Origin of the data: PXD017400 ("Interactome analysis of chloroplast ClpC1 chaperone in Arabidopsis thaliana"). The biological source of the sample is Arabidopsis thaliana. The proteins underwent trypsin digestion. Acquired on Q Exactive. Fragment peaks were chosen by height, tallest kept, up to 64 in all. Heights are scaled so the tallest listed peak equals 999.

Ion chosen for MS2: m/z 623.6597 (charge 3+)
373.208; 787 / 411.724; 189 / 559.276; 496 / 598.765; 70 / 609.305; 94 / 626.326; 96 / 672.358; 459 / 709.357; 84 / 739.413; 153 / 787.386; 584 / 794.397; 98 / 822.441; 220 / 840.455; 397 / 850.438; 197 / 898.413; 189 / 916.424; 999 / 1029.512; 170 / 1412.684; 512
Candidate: LTNKPNATIEDLGEPEK
Reliability: very strong
Modifications: none
Mass error: +2.4 ppm
Explained intensity: 89%
Bond coverage: 8 of 16
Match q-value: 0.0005
From protein: PsbP domain-containing protein 6, chloroplastic (PPD6, Q9LXX5)
Protein positions: 159-175
Taxon: Arabidopsis thaliana
Precursor neutral mass: 1867.957 Da
Order not shown by the fragments: L1-K4, P5-A7, G13-E14, P15-K17
What each peak is: y3 373.21 | y5 559.28 | y6 672.36 | y7 787.39 | y8 916.42 | y9 1029.51 | y13 1412.68 | b7 739.41 | b8 840.46 | y8-H2O 898.41 | b8-H2O 822.44 | b8-H2O(2+) 411.72